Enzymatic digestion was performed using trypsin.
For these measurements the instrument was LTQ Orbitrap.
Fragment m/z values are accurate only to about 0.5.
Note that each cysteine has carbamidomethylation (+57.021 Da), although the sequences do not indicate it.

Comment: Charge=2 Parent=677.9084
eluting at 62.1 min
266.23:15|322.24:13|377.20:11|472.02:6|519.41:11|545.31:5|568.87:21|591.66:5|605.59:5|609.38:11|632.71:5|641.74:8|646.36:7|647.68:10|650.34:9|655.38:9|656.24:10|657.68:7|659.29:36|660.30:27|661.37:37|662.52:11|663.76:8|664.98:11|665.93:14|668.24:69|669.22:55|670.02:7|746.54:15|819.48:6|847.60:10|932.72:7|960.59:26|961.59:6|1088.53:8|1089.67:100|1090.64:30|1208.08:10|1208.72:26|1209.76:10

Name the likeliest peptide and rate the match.
LR[Label:13C(6)]NEQVTIELK[Label:13C(6)] (0.99)

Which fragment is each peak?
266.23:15 y2|322.24:13 none|377.20:11 none|472.02:6 none|519.41:11 b4|545.31:5 b9 2+|568.87:21 none|591.66:5 none|605.59:5 none|609.38:11 y5|632.71:5 none|641.74:8 none|646.36:7 none|647.68:10 none|650.34:9 none|655.38:9 none|656.24:10 none|657.68:7 none|659.29:36 none|660.30:27 none|661.37:37 none|662.52:11 none|663.76:8 none|664.98:11 none|665.93:14 none|668.24:69 none|669.22:55 none|670.02:7 none|746.54:15 b6|819.48:6 none|847.60:10 b7|932.72:7 a8|960.59:26 b8|961.59:6 b8 13C|1088.53:8 none|1089.67:100 b9|1090.64:30 b9 13C|1208.08:10 none|1208.72:26 none|1209.76:10 none